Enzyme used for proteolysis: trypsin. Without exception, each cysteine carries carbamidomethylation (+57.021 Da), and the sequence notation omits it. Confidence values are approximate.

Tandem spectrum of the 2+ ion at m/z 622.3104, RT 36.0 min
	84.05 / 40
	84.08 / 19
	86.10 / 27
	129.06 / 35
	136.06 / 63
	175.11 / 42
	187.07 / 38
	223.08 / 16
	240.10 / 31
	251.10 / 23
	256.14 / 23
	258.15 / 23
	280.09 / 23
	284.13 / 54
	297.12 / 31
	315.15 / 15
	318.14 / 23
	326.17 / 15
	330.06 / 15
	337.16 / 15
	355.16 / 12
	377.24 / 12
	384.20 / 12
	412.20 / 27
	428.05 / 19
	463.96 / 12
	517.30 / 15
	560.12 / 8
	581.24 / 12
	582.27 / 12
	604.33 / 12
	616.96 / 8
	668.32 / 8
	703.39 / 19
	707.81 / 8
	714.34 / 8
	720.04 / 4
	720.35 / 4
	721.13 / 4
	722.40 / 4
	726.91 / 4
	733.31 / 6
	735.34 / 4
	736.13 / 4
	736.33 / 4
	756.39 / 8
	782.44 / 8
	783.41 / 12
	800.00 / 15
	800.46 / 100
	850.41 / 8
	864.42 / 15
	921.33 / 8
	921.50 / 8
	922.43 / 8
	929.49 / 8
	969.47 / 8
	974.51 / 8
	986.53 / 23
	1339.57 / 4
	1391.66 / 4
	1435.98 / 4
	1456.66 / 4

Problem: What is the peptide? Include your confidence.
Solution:
  EQGEPWQTIR | secure, 99%

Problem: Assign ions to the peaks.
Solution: 84.05 [imm E-H2O], 86.10 [imm L/I], 175.11 [y1], 240.10 [b2-H2O], 297.12 [b3-H2O], 412.20 [int PWQ], 517.30 [y4], 703.39 [y5], 782.44 [y6-H2O], 783.41 [y6-NH3], 800.46 [y6], 929.49 [y7], 969.47 [y8-NH3], 986.53 [y8]

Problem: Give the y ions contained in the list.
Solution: y1, y4, y5, y6, y7 and y8.

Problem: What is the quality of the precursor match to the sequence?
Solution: Taking 622.3069 as the calculated m/z, the error equals +5.6 ppm.

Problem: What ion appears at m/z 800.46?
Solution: Ion: y6. m/z: 800.46. Corresponds to the last 6 residues (PWQTIR), charge 1+.

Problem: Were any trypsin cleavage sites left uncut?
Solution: Zero missed sites.